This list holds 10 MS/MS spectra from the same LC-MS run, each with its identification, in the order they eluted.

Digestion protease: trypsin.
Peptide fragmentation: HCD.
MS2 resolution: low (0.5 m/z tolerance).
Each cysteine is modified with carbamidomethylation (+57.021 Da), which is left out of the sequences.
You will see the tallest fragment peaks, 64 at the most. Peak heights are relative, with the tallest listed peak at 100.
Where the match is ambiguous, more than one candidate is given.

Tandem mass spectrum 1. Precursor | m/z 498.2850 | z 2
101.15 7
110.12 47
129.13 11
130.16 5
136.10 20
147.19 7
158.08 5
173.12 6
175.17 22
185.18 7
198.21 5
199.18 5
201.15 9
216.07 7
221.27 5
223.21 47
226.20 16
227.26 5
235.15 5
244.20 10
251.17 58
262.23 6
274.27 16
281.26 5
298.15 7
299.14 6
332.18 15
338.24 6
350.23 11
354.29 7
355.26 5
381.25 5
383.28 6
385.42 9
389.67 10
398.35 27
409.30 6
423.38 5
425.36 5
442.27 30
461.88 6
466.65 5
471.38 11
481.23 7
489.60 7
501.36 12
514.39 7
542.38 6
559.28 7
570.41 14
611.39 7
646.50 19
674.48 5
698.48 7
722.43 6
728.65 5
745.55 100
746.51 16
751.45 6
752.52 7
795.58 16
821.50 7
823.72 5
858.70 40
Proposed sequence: HLVSGVEVR
How sure: 0.99
Lower-ranked matches: none close
Assignments: {"158.08": "y1-NH3", "175.17": "y1", "223.21": "a2", "251.17": "b2", "274.27": "y2", "332.18": "b3-H2O", "350.23": "b3", "385.42": "y3-H2O", "542.38": "y5-NH3", "559.28": "y5", "646.50": "y6", "722.43": "b7", "745.55": "y7", "746.51": "y7 M+1", "821.50": "b8", "858.70": "y8"}

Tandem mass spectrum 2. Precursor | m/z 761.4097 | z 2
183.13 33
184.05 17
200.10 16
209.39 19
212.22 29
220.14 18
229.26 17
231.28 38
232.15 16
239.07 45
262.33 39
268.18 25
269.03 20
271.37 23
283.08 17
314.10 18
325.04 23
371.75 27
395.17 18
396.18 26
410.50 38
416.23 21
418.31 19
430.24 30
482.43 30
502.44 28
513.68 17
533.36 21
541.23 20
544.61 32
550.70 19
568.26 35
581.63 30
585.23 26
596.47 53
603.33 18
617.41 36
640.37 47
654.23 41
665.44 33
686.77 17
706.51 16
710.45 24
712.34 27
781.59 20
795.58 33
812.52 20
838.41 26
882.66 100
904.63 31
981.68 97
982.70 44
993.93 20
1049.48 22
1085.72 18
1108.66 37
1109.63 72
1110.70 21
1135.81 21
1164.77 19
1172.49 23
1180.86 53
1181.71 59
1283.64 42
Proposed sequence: AAAQAQVSAQPAGPVR
How sure: 0.90
Lower-ranked matches: none close
Assignments: {"395.17": "b5-H2O", "396.18": "b5-NH3", "410.50": "y4-H2O", "482.43": "y5-NH3 or y10-H2O 2+", "541.23": "b6", "596.47": "y6", "640.37": "b7", "706.51": "y7-H2O", "710.45": "b8-NH3", "781.59": "b9-NH3", "795.58": "y8", "882.66": "y9", "981.68": "y10", "982.70": "y10 M+1", "1109.63": "y11", "1110.70": "y11 M+1", "1180.86": "y12"}

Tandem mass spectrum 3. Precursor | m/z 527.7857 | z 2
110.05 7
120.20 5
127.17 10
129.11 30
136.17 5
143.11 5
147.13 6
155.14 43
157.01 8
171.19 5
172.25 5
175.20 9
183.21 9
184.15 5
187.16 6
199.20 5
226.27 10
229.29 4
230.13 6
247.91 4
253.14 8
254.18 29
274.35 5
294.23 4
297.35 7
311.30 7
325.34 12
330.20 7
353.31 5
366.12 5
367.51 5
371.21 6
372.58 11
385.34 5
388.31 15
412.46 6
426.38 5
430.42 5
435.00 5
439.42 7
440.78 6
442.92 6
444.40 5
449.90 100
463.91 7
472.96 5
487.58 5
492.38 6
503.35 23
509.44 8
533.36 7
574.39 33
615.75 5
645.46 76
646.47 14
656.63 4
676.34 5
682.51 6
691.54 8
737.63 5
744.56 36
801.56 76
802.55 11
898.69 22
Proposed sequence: GVPGVAADNVR
How sure: 0.99
Lower-ranked matches: none close
Assignments: {"129.11": "a2", "175.20": "y1", "226.27": "a3", "254.18": "b3", "274.35": "y2", "311.30": "b4", "371.21": "y3-NH3", "388.31": "y3", "449.90": "y9 2+", "503.35": "y4", "574.39": "y5", "645.46": "y6", "646.47": "y6 M+1", "744.56": "y7", "801.56": "y8", "802.55": "y8 M+1", "898.69": "y9"}

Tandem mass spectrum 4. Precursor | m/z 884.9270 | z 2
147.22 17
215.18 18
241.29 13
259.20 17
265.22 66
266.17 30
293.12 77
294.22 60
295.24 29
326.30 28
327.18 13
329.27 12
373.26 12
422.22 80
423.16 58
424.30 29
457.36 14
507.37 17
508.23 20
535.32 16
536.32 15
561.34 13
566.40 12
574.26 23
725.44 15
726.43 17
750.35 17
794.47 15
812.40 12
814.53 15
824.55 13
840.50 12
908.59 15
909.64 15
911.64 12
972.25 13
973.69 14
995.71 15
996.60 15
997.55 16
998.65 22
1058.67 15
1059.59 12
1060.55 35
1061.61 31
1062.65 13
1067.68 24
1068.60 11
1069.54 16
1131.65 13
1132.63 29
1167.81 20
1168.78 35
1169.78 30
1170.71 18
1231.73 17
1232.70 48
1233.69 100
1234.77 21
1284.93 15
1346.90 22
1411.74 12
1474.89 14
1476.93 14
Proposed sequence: GVGTGLNTASSSYNANQK
How sure: 0.90
Lower-ranked matches: none close
Assignments: {"147.22": "y1", "457.36": "a6", "535.32": "y10 2+", "574.26": "y5", "824.55": "y7", "840.50": "b10-H2O", "911.64": "y8", "998.65": "y9", "1069.54": "y10", "1284.93": "y12", "1476.93": "b16-H2O"}

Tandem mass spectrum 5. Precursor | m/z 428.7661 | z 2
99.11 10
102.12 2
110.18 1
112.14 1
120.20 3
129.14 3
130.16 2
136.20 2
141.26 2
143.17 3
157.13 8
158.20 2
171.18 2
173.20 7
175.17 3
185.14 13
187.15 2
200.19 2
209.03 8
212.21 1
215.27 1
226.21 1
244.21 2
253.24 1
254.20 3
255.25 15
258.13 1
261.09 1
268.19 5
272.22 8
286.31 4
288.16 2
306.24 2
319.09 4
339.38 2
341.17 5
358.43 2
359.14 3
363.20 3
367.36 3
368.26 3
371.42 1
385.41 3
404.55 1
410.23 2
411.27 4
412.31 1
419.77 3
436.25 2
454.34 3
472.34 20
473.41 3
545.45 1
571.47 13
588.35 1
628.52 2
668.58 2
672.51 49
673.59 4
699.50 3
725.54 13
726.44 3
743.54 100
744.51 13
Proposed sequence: LAAELALR
How sure: 0.90
Lower-ranked matches: LAAELLAR [0.10]
More than one peptide fits the precursor and some of the fragments.
Assignments, taking the likeliest candidate: {"157.13": "a2 or y1-H2O", "175.17": "y1", "185.14": "b2", "359.14": "y3", "367.36": "b4-H2O", "385.41": "b4", "472.34": "y4", "473.41": "y4 M+1", "672.51": "y6", "673.59": "y6 M+1", "725.54": "y7-H2O", "743.54": "y7", "744.51": "y7 M+1"}

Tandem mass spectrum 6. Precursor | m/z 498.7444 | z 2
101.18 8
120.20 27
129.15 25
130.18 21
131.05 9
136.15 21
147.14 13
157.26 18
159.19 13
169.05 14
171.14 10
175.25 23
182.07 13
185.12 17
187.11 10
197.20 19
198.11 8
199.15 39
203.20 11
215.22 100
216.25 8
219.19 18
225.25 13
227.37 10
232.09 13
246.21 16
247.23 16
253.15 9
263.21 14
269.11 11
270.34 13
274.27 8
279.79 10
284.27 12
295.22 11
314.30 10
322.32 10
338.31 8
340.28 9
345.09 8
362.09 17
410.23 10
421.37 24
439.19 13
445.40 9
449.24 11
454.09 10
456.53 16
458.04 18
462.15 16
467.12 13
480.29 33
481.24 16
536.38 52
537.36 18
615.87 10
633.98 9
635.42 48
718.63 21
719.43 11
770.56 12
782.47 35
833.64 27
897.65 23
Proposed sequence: VDM[Oxidation]VDVFR
How sure: 0.99
Lower-ranked matches: none close
Assignments: {"120.20": "imm. F", "175.25": "y1", "187.11": "a2", "197.20": "b2-H2O", "215.22": "b2", "322.32": "y2", "362.09": "b3", "421.37": "y3", "536.38": "y4", "537.36": "y4 M+1", "635.42": "y5", "782.47": "y6", "897.65": "y7"}

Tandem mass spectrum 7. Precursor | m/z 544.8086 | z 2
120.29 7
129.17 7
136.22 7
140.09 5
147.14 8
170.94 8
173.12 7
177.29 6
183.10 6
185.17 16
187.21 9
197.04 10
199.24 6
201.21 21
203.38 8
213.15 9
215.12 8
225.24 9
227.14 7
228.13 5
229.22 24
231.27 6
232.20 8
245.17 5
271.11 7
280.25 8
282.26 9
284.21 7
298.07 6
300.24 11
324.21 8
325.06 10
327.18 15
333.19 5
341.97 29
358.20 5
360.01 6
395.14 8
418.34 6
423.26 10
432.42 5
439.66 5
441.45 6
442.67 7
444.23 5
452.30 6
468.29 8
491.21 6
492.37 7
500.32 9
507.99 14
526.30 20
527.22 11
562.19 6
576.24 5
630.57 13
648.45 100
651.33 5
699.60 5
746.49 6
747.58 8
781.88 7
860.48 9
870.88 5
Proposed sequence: EVLVPVGYGR
How sure: 0.99
Lower-ranked matches: none close
Assignments: {"136.22": "imm. Y", "201.21": "a2", "215.12": "y2-NH3", "229.22": "b2", "232.20": "y2", "324.21": "b3-H2O", "341.97": "b3", "395.14": "y3", "423.26": "b4-H2O", "441.45": "b4", "452.30": "y4", "648.45": "y6", "860.48": "y8"}

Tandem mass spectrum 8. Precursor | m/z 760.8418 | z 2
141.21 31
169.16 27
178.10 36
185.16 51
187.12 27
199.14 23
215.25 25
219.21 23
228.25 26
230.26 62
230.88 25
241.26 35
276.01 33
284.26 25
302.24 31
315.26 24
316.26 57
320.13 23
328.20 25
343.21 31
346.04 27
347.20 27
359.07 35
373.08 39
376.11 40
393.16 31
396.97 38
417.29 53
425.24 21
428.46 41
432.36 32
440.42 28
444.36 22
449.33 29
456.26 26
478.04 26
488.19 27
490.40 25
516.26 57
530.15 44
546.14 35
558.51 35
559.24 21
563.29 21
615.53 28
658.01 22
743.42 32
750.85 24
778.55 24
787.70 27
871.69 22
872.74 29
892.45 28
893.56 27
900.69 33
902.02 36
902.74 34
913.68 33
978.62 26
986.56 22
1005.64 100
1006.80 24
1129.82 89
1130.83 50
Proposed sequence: ADDDVIDADFKPAE
How sure: 0.99
Lower-ranked matches: none close
Assignments: {"169.16": "b2-H2O", "187.12": "b2", "219.21": "y2", "284.26": "b3-H2O", "302.24": "b3", "316.26": "y3", "417.29": "b4", "444.36": "y4", "488.19": "a5", "516.26": "b5", "892.45": "y8", "1005.64": "y9", "1006.80": "y9 M+1"}

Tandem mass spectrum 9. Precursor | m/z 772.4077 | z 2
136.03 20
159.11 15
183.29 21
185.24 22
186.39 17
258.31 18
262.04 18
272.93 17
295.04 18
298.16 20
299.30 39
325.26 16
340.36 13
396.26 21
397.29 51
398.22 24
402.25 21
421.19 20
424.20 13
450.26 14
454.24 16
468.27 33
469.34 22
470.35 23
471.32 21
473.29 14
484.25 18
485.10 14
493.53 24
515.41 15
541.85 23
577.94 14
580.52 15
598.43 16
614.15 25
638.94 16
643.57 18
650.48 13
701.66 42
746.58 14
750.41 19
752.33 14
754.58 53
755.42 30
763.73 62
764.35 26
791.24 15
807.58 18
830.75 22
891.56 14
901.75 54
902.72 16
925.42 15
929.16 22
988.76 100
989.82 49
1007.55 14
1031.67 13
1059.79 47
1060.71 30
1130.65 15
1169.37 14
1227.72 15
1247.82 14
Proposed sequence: QGLDAASAESVLGGLR
How sure: 0.99
Lower-ranked matches: none close
Assignments: {"299.30": "b3", "396.26": "b4-H2O", "397.29": "b4-NH3", "402.25": "y4", "468.27": "b5-NH3", "515.41": "y5", "643.57": "b7", "701.66": "y7", "763.73": "prec-H2O 2+", "830.75": "y8", "901.75": "y9", "902.72": "y9 M+1", "988.76": "y10", "989.82": "y10 M+1", "1059.79": "y11", "1060.71": "y11 M+1", "1130.65": "y12"}

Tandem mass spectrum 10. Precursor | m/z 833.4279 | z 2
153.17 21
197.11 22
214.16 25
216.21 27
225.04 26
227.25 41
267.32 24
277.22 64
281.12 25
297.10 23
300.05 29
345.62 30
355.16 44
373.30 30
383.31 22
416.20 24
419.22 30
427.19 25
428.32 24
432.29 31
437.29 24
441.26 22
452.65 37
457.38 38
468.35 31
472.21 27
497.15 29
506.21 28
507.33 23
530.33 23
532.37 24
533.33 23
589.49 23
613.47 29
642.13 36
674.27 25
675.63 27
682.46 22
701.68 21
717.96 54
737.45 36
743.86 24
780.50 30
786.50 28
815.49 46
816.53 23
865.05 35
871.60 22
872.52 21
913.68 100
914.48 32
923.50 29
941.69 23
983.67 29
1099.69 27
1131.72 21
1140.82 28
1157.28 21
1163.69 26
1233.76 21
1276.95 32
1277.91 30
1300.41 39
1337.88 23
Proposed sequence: FEILSYPDVDAALGR
How sure: 0.99
Lower-ranked matches: none close
Assignments: {"277.22": "b2", "345.62": "y3", "457.38": "y9 2+", "701.68": "y7", "913.68": "y9", "1163.69": "y11", "1276.95": "y12", "1277.91": "y12 M+1"}